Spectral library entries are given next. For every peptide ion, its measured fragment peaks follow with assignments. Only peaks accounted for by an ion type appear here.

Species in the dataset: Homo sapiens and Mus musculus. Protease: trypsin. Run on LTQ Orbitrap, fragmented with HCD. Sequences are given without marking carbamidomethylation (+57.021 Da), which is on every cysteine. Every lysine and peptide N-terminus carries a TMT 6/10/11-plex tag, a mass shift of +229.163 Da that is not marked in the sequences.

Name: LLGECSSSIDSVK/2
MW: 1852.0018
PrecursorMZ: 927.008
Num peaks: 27
133.043 3 immonium C(cam)
230.170 100 cleaved tag
315.259 22 a1
343.254 34 b1
376.275 37 y1
428.343 4 a2
456.337 13 b2
475.343 6 y2
513.358 6 b3
562.375 22 y3
614.405 6 a4
642.400 11 b4
677.401 7 y4
774.436 5 a5
790.485 3 y5
802.430 5 b5
877.516 3 y6
889.458 3 b6
976.494 6 b7
1035.529 3 a8
1045.512 4 b8-H2O
1063.526 8 b8
1211.606 3 y9
1291.633 11 b10
1378.663 3 b11
1397.671 4 y11
1510.760 3 y12
Assignment confidence: 99%

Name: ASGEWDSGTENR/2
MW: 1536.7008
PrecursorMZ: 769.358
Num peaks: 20
112.087 6 immonium R-NH3
157.108 3 y1-H2O
158.092 12 y1-NH3
159.091 14 immonium W
175.119 33 y1
230.170 100 cleaved tag
272.135 19 y2-NH3
273.212 17 a1
274.102 4 internal-SGE
289.161 22 y2
301.207 26 b1
360.244 4 a2
388.239 8 b2
445.260 5 b3
546.307 11 a4
574.302 27 b4
645.293 4 y6-H2O
663.304 30 y6
760.380 5 b5
875.407 12 b6
Assignment confidence: 99%

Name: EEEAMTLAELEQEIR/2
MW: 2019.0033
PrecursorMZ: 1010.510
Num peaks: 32
158.092 12 y1-NH3
175.119 43 y1
197.128 7 internal-TL-H2O
201.086 8 internal-EA
215.138 10 internal-TL
230.170 100 cleaved tag
240.097 10 internal-EQ-H2O
243.134 6 internal-EL
258.108 12 internal-EQ
271.176 8 y2-NH3
288.202 31 y2
314.171 6 internal-LAE
331.218 20 a1
359.213 21 b1
371.192 6 internal-LEQ
460.260 9 a2
488.255 23 b2
545.303 17 y4
589.304 15 a3
617.297 33 b3
660.339 5 a4
688.334 27 b4
787.428 12 y6
819.374 24 b5
902.410 16 b6-H2O
920.421 21 b6
987.506 7 y8
988.508 7 y8 iso1
1015.494 6 b7-H2O
1033.503 9 b7
1104.540 7 b8
1233.584 7 b9
Assignment confidence: 99%

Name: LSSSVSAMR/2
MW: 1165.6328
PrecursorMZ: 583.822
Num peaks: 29
112.087 5 immonium R-NH3
158.092 18 y1-NH3
175.119 73 y1
230.170 100 cleaved tag
289.132 20 y2-NH3
315.259 21 a1
343.254 22 b1
360.170 8 y3-NH3
377.196 5 y3
430.286 12 b2
447.201 7 y4-NH3
464.228 6 y4
517.317 12 b3
563.294 5 y5
574.817 11 p-H2O^2
576.354 7 a4
586.339 12 b4-H2O
604.349 47 b4
650.327 5 y6
675.423 9 a5
703.417 28 b5
737.359 11 y7
762.456 5 a6
772.439 23 b6-H2O
790.448 43 b6
824.390 49 y8
833.489 10 a7
843.474 12 b7-H2O
861.485 24 b7
Assignment confidence: 99%